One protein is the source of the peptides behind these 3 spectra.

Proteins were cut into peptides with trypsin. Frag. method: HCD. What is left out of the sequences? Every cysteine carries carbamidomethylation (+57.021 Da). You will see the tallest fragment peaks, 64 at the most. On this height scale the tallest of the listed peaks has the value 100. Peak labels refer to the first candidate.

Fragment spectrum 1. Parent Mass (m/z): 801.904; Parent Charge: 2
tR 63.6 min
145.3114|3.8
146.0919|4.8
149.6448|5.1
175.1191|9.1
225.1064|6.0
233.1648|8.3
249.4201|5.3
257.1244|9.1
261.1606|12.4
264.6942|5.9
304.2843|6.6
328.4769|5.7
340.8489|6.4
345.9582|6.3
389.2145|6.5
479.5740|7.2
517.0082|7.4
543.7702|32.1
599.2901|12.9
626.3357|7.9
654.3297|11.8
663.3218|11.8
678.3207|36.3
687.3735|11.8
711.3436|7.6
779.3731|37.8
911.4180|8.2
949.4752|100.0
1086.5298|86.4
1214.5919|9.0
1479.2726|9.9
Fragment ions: 175.1191 is y1 +R, 678.3207 is y5, 779.3731 is y6 +T, 949.4752 is y8 +GI, 1086.5298 is y9 +H, 543.7702 is y9^2, 1214.5919 is y10 +Q, 261.1606 is b2 +FL, 389.2145 is b3 +Q, 654.3297 is b5 +QH, 599.2901 is y10-NH3^2, 663.3218 is y11-NH3^2, 233.1648 is a2, 257.1244 is internal-QQ
Likeliest peptide: FLQQHGITPNYER (high, 99%)

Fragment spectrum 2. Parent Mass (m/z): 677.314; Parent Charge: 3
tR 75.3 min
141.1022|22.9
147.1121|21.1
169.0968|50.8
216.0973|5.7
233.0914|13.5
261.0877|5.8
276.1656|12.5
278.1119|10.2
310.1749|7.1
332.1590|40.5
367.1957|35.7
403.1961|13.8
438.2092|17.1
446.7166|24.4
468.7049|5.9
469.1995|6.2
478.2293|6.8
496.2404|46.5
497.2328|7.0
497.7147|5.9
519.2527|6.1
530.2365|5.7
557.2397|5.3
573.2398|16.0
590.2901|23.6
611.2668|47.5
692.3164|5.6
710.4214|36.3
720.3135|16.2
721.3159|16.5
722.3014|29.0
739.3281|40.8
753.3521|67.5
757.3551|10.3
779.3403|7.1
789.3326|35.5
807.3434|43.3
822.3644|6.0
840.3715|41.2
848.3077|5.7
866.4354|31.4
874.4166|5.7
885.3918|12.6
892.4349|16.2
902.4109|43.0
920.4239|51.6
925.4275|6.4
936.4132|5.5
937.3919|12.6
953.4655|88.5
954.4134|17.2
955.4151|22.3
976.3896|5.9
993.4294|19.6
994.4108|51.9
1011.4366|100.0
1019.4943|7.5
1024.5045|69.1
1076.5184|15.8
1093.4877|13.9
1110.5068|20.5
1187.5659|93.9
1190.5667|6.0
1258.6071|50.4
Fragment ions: 147.1121 is y1 +K, 310.1749 is y2 +Y, 367.1957 is y3 +G, 496.2404 is y4 +E, 611.2668 is y5 +D, 739.3281 is y6 +Q, 840.3715 is y7 +T, 954.4134 is y8 +N, 1011.4366 is y9 +G, 1110.5068 is y10 +V, 278.1119 is b2 +YN, 573.2398 is b5 +GTH, 720.3135 is b6 +F, 807.3434 is b7 +S, 920.4239 is b8 +I, 1019.4943 is b9 +V, 1076.5184 is b10 +G, 1190.5667 is b11 +N, 478.2293 is y4-H2O, 721.3159 is y6-H2O, 722.3014 is y6-NH3, 822.3644 is y7-H2O, 936.4132 is y8-H2O, 937.3919 is y8-NH3, 468.7049 is y8-H2O^2, 469.1995 is y8-NH3^2, 993.4294 is y9-H2O, 994.4108 is y9-NH3, 497.7147 is y9-NH3^2, 1093.4877 is y10-NH3, 925.4275 is y17-NH3^2, 261.0877 is b2-NH3, 789.3326 is b7-H2O, 902.4109 is b8-H2O, 692.3164 is a6, 892.4349 is a8, 216.0973 is internal-NT
Likeliest peptide: YNGTHFSIVGNTQDEGYK (high, 99%)

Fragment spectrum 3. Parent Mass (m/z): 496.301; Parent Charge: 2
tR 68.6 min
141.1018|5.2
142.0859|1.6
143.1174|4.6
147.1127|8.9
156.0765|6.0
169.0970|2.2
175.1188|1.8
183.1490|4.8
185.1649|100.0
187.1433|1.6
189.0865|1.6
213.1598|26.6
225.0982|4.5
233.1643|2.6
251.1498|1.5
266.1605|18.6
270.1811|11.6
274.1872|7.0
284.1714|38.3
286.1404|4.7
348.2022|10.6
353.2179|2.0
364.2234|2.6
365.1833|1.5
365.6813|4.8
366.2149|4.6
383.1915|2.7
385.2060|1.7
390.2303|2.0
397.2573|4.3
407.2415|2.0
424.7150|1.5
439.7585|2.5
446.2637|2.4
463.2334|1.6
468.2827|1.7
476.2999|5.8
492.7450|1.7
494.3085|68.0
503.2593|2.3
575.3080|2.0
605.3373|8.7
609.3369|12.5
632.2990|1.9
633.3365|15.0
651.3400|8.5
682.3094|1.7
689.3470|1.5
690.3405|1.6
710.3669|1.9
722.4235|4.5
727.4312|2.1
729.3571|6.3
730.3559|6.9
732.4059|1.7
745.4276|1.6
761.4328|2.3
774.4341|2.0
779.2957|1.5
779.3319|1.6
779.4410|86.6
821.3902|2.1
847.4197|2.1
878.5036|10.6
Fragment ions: 147.1127 is y1 +K, 284.1714 is y2 +H, 397.2573 is y3 +I, 494.3085 is y4 +P, 609.3369 is y5 +D, 722.4235 is y6 +L, 779.4410 is y7 +G, 878.5036 is y8 +V, 439.7585 is y8^2, 213.1598 is b2 +LV, 270.1811 is b3 +G, 266.1605 is y2-H2O, 476.2999 is y4-H2O, 761.4328 is y7-H2O, 185.1649 is a2, 251.1498 is internal-IH, 286.1404 is internal-GLD, 348.2022 is internal-PIH, 383.1915 is internal-GLDP, 385.2060 is internal-VGLD, 463.2334 is internal-DPIH
Likeliest peptide: LVGLDPIHK (high, 99%)

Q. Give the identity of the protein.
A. ATP-dependent zinc metalloprotease FtsH 1 (ftsH1, Q6MLS7, Bdellovibrio bacteriovorus).

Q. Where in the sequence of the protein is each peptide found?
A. YNGTHFSIVGNTQDEGYK (74-91), FLQQHGITPNYER (92-104), LVGLDPIHK (436-444).

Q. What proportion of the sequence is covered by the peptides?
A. The peptides include 40 of the 645 residues of the protein (6%).